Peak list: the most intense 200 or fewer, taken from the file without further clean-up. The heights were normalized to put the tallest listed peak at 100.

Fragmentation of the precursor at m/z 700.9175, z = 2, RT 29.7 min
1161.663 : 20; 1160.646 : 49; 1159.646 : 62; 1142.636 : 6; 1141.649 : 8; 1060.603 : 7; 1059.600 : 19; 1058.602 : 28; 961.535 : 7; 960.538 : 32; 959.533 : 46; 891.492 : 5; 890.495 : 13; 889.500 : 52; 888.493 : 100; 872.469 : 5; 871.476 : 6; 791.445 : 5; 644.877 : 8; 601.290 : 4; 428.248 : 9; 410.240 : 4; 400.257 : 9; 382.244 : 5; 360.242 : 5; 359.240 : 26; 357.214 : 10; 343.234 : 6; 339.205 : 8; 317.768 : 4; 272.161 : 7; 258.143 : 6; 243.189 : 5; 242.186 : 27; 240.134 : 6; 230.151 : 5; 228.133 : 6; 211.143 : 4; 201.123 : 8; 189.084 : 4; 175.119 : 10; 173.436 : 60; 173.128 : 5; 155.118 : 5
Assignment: IKTVAPLFGDAIR
Probability: 0.99
Other possibilities: none in contention
Formula: C65H109N17O17 | Calculated mass: 1399.8187 Da | Intensity explained: 73% | Bonds covered: 7 of 12 | Protein's organism: Clostridioides difficile | Precursor neutral mass: 1399.820 Da | Stretches of unproven order: I1-K2, L7-D10, A11-I12
Annotated peaks: 173.128 = int. TV-CO; 175.119 = y1; 201.123 = int. TV; 211.143 = int. PL; 230.151 = int. KT; 242.186 = b2; 243.189 = b2+i; 272.161 = int. TVA; 343.234 = b3; 359.240 = y3; 360.242 = y3+i; 400.257 = int. KTVA; 791.445 = y7; 871.476 = y8-NH3; 888.493 = y8; 889.500 = y8+i; 959.533 = y9; 960.538 = y9+i; 961.535 = y9+2i; 1058.602 = y10; 1059.600 = y10+i; 1060.603 = y10+2i; 1159.646 = y11; 1160.646 = y11+i

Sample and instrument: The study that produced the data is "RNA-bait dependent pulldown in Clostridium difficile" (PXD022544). Origin (species): Clostridioides difficile 630. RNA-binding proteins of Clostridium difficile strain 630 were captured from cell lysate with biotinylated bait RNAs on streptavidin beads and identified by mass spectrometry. Experimental condition: strain: 630; material: cell lysate; extract: RNA-bait pull-down eluate (streptavidin beads). Protein cleavage by trypsin. Peptides were fragmented with HCD and the spectra were recorded on Orbitrap Fusion.